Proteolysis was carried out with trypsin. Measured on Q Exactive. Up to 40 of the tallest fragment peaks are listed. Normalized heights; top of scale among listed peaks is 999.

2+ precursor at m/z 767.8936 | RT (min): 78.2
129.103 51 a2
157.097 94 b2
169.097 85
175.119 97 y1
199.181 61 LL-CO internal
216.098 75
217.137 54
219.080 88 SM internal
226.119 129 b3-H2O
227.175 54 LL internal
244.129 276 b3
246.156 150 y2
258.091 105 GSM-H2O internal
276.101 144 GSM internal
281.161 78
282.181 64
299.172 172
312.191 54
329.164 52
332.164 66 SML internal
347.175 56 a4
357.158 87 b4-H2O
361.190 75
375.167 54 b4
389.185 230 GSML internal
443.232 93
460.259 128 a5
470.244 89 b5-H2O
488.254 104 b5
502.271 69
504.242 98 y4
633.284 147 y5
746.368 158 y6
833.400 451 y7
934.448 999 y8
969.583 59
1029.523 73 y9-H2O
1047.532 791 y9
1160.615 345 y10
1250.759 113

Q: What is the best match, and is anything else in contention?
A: VGSMLLTSLEEEAR
P(correct): 0.99

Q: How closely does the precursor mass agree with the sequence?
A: The mass error is +1.2 ppm, as the calculated m/z is 767.8927.

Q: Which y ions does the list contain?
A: y1, y2, y4, y5, y6, y7, y8, y9 and y10.